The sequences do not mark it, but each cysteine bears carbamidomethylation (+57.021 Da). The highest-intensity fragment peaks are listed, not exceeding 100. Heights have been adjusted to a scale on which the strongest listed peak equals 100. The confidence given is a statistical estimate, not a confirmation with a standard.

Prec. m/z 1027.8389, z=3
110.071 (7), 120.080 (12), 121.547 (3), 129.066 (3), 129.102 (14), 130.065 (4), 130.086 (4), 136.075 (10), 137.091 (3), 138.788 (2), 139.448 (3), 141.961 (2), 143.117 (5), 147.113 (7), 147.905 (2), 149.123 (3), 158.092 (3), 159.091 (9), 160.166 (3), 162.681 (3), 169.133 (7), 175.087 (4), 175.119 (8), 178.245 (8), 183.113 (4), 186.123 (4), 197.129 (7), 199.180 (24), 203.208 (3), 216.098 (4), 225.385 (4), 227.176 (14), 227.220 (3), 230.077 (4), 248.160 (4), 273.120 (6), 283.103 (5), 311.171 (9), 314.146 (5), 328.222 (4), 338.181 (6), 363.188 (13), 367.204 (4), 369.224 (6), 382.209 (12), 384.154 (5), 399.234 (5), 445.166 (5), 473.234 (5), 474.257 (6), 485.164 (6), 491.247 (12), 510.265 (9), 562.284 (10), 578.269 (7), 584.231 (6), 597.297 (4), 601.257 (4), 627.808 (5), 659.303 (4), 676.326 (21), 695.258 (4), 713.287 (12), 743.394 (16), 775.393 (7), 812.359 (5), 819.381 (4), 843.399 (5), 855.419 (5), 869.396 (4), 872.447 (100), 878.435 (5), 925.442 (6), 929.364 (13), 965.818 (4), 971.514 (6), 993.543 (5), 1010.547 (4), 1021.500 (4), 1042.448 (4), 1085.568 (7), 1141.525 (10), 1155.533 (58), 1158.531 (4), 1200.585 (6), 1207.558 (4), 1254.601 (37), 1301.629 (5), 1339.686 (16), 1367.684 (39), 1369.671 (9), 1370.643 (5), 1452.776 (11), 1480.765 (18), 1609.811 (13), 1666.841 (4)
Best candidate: IITDYRDYDVLIEGNTDNVPVNAQSEK
How sure: 0.99
PTMs: none | Calculated monoisotopic mass: 3080.4938 Da | Precursor mass error: +0.3 ppm | Explained intensity: 66% | Backbone bonds with an ion: 20 of 26 | Observed mass: 3080.495 Da
Peak annotations:
  872.45 y8
  1155.53 b9
  1367.68 b11
  1254.60 b10
  199.18 a2
  676.33 y6
  1480.77 b12
  1339.69 a11
  227.18 b2
  129.10 y1-H2O
  1609.81 b13
  363.19 y3
  382.21 int PVNA
  491.25 y4
  1452.78 a12
  562.28 y5
  136.08 imm Y
  510.27 int PVNAQ
  311.17 int NVP
  775.39 y7
  169.13 int VP-CO
  147.11 y1
  1085.57 y10
  197.13 int VP
  578.27 b9²⁺
  273.12 int GNT
  971.51 y9
  1200.59 y11
  314.15 int NAQ
  445.17 int NTDN
  1301.63 y12
  473.23 y4-H2O
  855.42 y8-NH3
  627.81 b10²⁺
  230.08 int DN
  130.09 y1-NH3
  1666.84 b14
  328.22 b3
  659.30 y6-NH3
  1021.50 y19²⁺
  597.30 int PVNAQS
  216.10 int NT

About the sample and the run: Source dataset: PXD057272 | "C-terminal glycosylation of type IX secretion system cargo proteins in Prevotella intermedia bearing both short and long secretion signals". Species of origin: Prevotella intermedia ATCC 25611 = DSM 20706. The study characterises C-terminal glycosylation and signal cleavage of type IX secretion system cargo proteins in Prevotella intermedia, which carry short or long C-terminal signal domains. Membrane and outer membrane vesicle fractions were partially deglycosylated, separated by SDS-PAGE into gel segments and analysed by LC-MS/MS; culture fluid proteins below 10 kDa were analysed to locate cleavage sites. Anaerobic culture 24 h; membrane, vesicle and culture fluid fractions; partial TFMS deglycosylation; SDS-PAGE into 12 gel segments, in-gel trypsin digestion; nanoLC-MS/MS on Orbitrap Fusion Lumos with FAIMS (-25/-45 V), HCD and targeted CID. Conditions of this sample: strain: ATCC 25611; medium: brain-heart infusion and tryptic soy broth with hemin, vitamin K and cysteine; time: 24 h growth. The proteins had been digested by trypsin. Measured on Orbitrap Fusion Lumos.